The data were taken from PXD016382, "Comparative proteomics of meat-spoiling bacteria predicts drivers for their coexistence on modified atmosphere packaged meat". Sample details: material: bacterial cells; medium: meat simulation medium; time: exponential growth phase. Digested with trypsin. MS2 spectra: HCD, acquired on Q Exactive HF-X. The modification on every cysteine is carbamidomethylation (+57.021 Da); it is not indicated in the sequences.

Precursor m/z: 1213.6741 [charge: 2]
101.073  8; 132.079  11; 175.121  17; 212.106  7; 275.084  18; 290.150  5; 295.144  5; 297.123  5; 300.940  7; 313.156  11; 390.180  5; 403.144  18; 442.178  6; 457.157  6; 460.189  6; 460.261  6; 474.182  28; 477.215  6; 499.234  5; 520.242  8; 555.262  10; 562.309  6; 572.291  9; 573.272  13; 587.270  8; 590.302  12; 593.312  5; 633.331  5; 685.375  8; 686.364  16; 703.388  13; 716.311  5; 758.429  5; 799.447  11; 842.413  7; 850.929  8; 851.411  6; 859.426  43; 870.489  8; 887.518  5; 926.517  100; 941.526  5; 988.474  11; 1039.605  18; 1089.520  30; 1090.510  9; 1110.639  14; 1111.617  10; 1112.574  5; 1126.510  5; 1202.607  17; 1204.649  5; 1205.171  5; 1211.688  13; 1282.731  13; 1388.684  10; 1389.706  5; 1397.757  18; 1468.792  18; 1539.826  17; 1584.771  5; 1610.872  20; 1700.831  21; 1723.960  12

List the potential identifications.
1. QFNSLIIAAADATAIPAGGALAVDR (0.99)

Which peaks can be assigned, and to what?
a1	101.073
y1	175.121
y2	290.150
b3	390.180
b4-NH3	460.189
y4	460.261
b4	477.215
a5	562.309
b5-H2O	572.291
b5-NH3	573.272
b5	590.302
b6-H2O	685.375
b6-NH3	686.364
b6	703.388
y8	758.429
b7-NH3	799.447
b8-NH3	870.489
b8	887.518
y10	926.517
b9-NH3	941.526
y11	1039.605
y12	1110.639
parent-NH3^2	1205.171
y13	1211.688
y14	1282.731
y15	1397.757
y16	1468.792
y17	1539.826
y18	1610.872
y19	1723.960

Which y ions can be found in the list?
y1, y2, y4, y8, y10, y11, y12, y13, y14, y15, y16, y17, y18 and y19.